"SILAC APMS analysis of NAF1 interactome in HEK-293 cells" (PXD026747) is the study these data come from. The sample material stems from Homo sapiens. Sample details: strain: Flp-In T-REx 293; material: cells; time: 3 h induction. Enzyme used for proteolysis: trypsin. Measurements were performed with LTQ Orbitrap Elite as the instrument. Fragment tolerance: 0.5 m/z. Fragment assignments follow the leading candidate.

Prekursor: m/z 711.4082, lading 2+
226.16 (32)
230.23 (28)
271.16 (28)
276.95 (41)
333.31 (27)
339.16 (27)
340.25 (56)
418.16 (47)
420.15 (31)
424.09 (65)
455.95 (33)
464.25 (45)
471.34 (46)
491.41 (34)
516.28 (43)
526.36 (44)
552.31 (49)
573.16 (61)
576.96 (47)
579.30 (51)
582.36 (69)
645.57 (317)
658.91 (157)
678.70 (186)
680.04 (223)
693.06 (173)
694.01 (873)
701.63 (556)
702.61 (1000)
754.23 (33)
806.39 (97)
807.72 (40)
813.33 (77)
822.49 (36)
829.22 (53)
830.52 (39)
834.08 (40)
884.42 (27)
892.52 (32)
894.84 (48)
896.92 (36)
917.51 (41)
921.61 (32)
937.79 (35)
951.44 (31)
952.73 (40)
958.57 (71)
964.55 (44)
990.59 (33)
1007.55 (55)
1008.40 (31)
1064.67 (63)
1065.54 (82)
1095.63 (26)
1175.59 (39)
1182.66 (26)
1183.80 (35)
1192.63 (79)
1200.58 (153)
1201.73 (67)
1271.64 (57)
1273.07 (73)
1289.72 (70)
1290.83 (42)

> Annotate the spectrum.
464.25 y4 | 951.44 y8 | 1064.67 y9 +L | 1192.63 y10 +Q | 1289.72 y11 +P | 645.57 y11++ | 230.23 b2 +K[+4.0251]P | 471.34 b4 +QL | 958.57 b8 | 1200.58 b10 +LE | 1175.59 y10-NH3 | 340.25 b3-H2O | 1182.66 b10-H2O | 702.61 prec-H2O++ | 1201.73 b10 13C | 1290.83 y11 13C

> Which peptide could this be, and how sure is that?
* K[+4.0251]PQLTQEELEAK[+4.0251] (99%)

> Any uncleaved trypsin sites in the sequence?
None.

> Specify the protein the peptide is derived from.
Splicing factor, suppressor of white-apricot homolog (SFSWAP, Q12872), residues 638 to 649.